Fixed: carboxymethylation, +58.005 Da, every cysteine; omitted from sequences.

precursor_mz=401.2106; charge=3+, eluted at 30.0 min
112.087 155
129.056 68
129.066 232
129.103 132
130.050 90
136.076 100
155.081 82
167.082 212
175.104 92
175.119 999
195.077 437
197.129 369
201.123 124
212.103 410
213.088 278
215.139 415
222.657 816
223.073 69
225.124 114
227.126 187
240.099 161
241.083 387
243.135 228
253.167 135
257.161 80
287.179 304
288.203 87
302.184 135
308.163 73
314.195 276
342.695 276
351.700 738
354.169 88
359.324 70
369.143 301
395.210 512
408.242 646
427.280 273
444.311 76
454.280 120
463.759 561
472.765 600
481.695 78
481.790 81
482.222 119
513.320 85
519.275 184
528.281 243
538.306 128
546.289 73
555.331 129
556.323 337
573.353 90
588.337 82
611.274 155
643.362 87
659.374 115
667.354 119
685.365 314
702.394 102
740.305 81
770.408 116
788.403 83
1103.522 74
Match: QEELEEIRR (confident)
Modifications: none; Chemical formula: C49H84N16O19; Mass error: +0.1 ppm; Explained intensity: 65%; Backbone bonds with an ion: 6 of 8; Protein match: Paramyosin (MEDL_24660, A0A8S3RM96); Residues: 309-317; Organism: Mytilus edulis; Precursor neutral mass: 1200.610 Da; Order not fixed by the main ion series: Q1-E2, I7-R8
Ions assigned:
| m/z | ion |
|---|---|
| 112.09 | imm. R-NH3 |
| 175.12 | y(1) |
| 215.14 | internal EL-CO |
| 222.66 | y(3)++ |
| 225.12 | internal EL-H2O |
| 240.10 | b(2)-H2O |
| 241.08 | b(2)-NH3 |
| 243.14 | internal EL |
| 287.18 | y(4)++ |
| 314.20 | y(2)-NH3 |
| 342.70 | y(5)-H2O++ |
| 351.70 | y(5)++ |
| 369.14 | b(3)-H2O |
| 395.21 | p-H2O+++ |
| 408.24 | y(6)++ |
| 427.28 | y(3)-NH3 |
| 444.31 | y(3) |
| 463.76 | y(7)-H2O++ |
| 472.77 | y(7)++ |
| 482.22 | b(4)-H2O |
| 528.28 | y(8)-H2O++ |
| 556.32 | y(4)-NH3 |
| 573.35 | y(4) |
| 611.27 | b(5)-H2O |
| 685.37 | y(5)-NH3 |
| 702.39 | y(5) |
| 740.31 | b(6)-H2O |

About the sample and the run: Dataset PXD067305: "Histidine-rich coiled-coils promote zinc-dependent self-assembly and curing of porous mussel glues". Taxonomy: Mytilus edulis. The enzyme used for digestion was trypsin. The spectra were recorded on Orbitrap Fusion.